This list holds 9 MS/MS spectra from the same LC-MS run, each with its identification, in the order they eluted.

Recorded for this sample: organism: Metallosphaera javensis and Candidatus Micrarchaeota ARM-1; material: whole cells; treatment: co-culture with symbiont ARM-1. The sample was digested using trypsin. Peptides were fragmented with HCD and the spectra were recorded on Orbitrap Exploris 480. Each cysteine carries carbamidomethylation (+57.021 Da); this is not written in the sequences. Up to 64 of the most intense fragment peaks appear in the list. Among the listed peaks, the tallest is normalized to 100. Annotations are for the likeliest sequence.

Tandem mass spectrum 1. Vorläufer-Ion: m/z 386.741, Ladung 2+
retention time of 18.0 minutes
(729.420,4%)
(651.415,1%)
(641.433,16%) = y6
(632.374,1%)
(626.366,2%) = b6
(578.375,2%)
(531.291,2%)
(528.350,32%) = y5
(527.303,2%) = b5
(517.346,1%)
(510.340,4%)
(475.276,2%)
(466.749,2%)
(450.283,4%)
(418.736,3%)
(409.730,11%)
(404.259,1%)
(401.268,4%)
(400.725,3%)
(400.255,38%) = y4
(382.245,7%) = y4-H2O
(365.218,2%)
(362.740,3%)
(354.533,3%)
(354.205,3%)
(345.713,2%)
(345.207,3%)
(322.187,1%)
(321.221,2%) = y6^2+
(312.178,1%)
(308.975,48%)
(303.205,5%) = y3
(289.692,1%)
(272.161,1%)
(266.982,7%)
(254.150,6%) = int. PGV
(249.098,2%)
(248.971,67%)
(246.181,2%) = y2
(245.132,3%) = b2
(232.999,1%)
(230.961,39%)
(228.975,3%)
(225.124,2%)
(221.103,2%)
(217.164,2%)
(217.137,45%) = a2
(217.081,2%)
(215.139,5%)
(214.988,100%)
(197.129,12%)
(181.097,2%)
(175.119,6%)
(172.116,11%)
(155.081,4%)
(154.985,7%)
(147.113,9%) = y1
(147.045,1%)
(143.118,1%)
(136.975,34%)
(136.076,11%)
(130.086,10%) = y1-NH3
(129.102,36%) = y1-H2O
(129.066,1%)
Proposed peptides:
#1 MIKPGVK	0.99

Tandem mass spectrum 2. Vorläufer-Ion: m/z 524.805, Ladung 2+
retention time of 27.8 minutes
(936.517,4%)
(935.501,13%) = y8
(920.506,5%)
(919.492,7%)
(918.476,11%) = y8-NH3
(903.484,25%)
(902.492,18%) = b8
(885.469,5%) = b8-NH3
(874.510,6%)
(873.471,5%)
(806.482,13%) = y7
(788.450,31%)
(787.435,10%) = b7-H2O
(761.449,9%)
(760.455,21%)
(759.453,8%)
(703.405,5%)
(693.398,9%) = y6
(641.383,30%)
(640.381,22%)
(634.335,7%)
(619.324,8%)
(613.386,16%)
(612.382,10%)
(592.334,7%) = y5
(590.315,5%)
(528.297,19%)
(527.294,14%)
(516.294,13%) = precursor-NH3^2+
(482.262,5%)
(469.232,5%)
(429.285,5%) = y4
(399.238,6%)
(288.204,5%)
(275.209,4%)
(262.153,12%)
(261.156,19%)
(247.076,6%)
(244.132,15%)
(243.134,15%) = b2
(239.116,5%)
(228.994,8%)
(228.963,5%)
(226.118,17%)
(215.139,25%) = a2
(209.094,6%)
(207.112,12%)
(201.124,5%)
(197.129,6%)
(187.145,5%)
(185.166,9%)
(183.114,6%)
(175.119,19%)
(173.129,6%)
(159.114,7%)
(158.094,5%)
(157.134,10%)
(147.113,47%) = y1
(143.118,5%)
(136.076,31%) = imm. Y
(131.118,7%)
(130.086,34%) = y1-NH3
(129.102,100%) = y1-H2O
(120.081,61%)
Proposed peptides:
#1 IELTYKGPK	0.99

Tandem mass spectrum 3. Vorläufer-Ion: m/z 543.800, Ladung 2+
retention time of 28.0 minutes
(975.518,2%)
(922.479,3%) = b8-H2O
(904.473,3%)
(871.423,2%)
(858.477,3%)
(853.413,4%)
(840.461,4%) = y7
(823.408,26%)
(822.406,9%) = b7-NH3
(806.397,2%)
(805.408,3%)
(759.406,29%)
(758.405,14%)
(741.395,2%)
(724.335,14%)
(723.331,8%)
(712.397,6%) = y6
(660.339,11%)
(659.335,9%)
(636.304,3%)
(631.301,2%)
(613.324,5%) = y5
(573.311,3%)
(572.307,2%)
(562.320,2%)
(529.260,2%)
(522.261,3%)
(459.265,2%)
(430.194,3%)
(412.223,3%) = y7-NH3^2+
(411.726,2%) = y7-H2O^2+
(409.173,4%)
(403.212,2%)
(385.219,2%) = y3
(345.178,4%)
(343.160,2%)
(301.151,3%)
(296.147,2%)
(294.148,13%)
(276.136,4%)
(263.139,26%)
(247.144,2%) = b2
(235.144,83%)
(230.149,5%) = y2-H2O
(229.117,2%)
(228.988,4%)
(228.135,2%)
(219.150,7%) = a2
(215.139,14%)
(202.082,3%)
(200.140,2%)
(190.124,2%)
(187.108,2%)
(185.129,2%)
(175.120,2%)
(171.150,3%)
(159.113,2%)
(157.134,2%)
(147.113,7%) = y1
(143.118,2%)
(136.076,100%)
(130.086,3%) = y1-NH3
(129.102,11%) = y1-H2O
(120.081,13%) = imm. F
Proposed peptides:
#1 VFQVLDHTK	0.90

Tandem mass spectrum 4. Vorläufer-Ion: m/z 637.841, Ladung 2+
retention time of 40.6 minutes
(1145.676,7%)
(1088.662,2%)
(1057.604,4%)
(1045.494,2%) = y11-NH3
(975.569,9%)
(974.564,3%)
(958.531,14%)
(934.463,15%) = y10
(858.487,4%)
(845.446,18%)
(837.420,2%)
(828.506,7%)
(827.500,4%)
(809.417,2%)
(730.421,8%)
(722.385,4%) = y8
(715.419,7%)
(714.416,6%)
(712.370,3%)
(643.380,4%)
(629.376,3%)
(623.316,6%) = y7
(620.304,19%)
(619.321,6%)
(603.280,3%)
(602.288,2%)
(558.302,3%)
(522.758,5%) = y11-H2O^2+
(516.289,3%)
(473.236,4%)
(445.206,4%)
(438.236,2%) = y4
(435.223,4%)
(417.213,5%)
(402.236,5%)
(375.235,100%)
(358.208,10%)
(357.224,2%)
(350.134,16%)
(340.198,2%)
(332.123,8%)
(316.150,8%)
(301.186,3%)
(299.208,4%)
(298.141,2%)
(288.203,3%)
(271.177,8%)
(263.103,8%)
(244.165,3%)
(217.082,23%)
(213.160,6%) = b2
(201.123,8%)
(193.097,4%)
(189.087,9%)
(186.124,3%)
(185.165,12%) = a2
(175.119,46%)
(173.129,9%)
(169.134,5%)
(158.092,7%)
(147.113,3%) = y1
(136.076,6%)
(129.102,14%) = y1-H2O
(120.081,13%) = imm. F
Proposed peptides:
#1 VIQPDVGGAFGSK	0.90
Probable co-eluting peptide: KGIFLAGAITGPK/2 at m/z 636.89, with b2 at 186.124 | y2 at 244.165 | b3 at 299.208 | y3 at 301.186 | y4 at 402.236 | y7 at 643.380 | y8 at 714.416 | y9 at 827.500 | y10 at 974.564

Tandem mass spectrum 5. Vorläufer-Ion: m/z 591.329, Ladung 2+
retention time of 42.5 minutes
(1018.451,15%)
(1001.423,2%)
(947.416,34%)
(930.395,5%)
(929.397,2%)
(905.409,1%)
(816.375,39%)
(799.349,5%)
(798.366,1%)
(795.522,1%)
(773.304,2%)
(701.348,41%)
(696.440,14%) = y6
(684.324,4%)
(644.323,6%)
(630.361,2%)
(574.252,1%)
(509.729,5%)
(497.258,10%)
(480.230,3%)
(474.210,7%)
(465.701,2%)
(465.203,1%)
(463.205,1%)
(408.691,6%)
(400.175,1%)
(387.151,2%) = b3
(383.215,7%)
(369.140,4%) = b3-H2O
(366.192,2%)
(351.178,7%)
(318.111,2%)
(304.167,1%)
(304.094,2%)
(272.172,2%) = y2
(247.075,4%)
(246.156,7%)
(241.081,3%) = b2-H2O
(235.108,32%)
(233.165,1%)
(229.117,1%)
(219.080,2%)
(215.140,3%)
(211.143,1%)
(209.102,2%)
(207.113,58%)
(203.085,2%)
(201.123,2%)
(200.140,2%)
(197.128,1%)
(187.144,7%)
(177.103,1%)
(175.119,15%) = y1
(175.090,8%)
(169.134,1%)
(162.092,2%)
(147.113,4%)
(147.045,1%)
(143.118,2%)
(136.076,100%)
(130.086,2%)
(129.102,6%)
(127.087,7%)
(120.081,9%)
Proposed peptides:
#1 EEQVPLITPR	0.90

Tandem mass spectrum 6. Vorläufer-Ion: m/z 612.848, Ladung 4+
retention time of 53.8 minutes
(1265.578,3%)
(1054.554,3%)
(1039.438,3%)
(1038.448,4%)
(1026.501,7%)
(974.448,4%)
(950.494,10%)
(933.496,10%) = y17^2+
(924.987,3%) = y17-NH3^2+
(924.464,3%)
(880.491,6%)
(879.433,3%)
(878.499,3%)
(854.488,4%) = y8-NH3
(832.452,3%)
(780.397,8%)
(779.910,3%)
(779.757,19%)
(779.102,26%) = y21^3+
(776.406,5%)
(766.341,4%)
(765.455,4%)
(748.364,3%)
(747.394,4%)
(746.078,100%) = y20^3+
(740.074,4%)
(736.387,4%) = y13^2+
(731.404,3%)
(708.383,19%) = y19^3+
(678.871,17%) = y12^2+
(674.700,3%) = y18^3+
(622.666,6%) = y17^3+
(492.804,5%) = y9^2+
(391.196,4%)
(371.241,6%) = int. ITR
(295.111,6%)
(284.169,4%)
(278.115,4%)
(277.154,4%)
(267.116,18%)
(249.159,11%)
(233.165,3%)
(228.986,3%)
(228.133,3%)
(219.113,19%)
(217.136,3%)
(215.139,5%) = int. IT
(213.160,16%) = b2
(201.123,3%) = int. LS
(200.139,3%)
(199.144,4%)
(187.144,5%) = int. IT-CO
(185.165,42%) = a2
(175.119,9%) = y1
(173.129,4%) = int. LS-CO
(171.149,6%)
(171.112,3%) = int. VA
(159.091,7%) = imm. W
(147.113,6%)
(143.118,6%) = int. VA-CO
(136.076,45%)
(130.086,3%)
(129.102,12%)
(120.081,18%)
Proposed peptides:
#1 IVITRPPLSDGWELTATRPVAR	0.90

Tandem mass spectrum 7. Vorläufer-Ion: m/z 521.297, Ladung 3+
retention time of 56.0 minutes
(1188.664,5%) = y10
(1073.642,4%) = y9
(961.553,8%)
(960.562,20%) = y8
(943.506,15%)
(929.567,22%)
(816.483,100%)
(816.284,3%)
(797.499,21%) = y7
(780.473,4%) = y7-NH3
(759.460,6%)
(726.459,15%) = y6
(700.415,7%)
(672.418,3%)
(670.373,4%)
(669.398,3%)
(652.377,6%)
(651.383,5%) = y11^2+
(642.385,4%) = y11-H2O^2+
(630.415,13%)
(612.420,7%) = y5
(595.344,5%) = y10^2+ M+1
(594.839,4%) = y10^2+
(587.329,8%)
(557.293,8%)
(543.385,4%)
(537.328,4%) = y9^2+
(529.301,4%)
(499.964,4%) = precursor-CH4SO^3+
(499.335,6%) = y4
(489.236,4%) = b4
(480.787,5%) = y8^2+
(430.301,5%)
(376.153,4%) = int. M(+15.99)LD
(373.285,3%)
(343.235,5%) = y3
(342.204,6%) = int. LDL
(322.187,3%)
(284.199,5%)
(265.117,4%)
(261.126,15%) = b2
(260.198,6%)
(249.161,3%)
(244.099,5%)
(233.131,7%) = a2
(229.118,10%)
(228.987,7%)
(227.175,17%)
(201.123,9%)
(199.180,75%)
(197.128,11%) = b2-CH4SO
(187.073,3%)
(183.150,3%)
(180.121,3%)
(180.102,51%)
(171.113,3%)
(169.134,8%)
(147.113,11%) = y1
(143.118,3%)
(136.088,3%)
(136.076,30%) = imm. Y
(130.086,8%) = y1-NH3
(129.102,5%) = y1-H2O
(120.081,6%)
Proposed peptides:
#1 LM(+15.99)LDLYANIRPVK	0.99

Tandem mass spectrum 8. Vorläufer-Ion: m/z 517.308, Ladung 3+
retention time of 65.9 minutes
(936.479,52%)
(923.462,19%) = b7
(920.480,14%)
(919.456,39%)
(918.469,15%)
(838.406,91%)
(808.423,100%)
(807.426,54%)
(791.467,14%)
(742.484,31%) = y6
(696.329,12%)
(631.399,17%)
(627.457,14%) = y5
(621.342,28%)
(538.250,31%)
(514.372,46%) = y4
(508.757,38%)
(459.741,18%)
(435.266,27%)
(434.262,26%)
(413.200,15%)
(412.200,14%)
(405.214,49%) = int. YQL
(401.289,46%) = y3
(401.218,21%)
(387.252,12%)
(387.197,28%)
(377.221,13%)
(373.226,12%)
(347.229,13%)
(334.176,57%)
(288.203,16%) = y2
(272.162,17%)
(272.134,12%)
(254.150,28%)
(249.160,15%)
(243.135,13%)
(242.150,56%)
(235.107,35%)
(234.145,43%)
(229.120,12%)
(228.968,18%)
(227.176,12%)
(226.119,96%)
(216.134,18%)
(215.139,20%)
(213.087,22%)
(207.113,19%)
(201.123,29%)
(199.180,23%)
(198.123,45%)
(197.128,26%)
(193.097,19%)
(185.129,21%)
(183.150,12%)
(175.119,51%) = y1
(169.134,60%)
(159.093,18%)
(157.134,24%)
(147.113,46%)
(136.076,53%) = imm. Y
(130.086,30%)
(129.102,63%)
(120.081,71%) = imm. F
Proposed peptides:
#1 KFYQLQDLILLR	0.99

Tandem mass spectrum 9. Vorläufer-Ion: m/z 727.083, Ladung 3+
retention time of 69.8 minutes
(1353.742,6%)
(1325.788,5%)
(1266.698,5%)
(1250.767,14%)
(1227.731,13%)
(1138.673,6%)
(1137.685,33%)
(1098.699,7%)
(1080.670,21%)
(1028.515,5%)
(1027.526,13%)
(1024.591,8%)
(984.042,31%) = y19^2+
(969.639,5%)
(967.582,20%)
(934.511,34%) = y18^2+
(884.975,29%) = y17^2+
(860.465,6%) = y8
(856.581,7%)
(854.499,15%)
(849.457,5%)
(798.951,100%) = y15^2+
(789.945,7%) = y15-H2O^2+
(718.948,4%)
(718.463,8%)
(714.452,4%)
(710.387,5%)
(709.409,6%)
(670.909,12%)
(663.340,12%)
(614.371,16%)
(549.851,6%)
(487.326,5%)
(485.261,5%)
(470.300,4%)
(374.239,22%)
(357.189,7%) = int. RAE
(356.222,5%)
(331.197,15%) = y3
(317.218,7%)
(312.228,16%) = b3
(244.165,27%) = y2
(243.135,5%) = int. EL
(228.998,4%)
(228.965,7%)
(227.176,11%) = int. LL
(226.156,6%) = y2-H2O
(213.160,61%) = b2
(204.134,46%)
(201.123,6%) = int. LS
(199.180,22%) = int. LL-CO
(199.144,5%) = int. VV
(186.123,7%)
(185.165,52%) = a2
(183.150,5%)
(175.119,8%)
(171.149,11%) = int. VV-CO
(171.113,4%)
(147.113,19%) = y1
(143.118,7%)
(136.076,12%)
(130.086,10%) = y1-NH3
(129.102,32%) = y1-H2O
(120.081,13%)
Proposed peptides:
#1 VLVVGDPGRAELLSSLLESPK	0.90